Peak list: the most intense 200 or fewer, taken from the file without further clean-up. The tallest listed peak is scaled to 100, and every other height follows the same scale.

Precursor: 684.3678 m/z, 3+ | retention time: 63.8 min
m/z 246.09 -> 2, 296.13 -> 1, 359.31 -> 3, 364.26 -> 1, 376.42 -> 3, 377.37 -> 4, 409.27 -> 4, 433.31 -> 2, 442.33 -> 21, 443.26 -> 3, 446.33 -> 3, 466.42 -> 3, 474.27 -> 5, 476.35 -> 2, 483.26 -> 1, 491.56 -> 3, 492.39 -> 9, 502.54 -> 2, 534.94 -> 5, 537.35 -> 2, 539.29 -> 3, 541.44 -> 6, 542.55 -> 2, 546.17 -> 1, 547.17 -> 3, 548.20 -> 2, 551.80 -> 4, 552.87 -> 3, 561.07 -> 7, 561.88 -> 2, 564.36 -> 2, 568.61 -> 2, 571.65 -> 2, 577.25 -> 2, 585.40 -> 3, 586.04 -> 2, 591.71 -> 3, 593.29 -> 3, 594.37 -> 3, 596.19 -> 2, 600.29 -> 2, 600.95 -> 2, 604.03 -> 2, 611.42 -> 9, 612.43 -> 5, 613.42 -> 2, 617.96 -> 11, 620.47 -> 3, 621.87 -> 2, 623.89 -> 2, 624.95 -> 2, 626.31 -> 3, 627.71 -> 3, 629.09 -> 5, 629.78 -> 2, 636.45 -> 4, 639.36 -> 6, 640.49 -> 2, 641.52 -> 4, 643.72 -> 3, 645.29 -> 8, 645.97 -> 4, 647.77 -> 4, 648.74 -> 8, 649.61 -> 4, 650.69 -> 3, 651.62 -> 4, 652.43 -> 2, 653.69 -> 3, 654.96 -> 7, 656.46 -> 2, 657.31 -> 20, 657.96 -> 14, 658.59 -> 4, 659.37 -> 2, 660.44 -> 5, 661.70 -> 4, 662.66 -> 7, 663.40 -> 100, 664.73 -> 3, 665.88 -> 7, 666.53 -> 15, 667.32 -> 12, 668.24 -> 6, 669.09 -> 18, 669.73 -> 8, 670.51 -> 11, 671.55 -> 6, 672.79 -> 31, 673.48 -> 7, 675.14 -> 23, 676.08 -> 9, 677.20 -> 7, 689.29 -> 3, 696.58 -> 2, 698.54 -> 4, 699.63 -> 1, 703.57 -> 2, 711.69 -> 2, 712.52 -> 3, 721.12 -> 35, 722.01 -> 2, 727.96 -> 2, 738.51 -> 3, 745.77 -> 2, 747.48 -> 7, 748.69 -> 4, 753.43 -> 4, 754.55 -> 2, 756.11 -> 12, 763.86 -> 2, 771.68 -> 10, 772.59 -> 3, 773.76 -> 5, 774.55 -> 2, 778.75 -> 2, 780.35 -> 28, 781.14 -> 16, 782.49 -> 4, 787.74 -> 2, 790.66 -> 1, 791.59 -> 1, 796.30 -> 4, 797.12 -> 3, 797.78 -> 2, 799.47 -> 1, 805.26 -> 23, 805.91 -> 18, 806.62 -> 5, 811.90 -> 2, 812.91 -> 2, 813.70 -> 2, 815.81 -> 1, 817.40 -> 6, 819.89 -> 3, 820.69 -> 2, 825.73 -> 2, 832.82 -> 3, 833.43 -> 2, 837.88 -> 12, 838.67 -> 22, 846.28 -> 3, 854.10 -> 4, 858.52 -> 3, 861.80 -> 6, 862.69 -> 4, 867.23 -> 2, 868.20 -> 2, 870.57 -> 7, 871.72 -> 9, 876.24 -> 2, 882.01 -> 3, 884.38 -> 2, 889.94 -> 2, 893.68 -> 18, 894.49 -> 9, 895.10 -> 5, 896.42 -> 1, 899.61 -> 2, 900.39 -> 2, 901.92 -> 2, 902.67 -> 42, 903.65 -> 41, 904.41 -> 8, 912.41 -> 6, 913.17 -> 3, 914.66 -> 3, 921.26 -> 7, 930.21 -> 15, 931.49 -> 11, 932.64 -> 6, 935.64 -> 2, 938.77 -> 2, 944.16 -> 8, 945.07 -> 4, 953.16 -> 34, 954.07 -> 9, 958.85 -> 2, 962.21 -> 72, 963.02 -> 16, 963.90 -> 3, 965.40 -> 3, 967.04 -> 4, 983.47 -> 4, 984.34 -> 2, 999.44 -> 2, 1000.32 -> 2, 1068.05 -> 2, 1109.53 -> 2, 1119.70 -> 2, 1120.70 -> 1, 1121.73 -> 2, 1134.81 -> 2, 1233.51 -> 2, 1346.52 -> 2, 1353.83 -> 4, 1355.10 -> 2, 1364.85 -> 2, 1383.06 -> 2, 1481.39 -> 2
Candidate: ASSITSGTSTINDLQTLITK [good]
Mods: none
Mass error: +1.1 ppm
Bonds covered: 6 of 19
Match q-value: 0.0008
Protein: Protein IVY1 (IVY1, Q04934)
Residues: 83-102
Taxon: Saccharomyces cerevisiae
Labelled peaks: {"359.31": "b_4", "442.33": "b_5-H2O", "443.26": "b_5-H2O iso1", "474.27": "y_4", "675.14": "b_14²⁺", "780.35": "b_16-H2O²⁺", "902.67": "b_18²⁺", "931.49": "y_8", "932.64": "y_8 iso1", "944.16": "b_19-H2O²⁺", "953.16": "b_19²⁺"}

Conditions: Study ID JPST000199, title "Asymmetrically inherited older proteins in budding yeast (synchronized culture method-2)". Material from Saccharomyces cerevisiae was analysed. Virgin G1 cells cell-surface biotinylated, one synchronized cycle with stable-isotope amino acid labelling of new proteins; mothers and daughters separated; proteins fractionated (24 fractions) and analysed by LC-MS/MS on LTQ Orbitrap. Sample conditions: run type: fraction series; material: mother cells; time: one synchronized cell cycle from virgin G1 cells; fraction: 10. enzyme=trypsin. Data acquired on LTQ Orbitrap. MS2 resolution: low (0.5 m/z tolerance).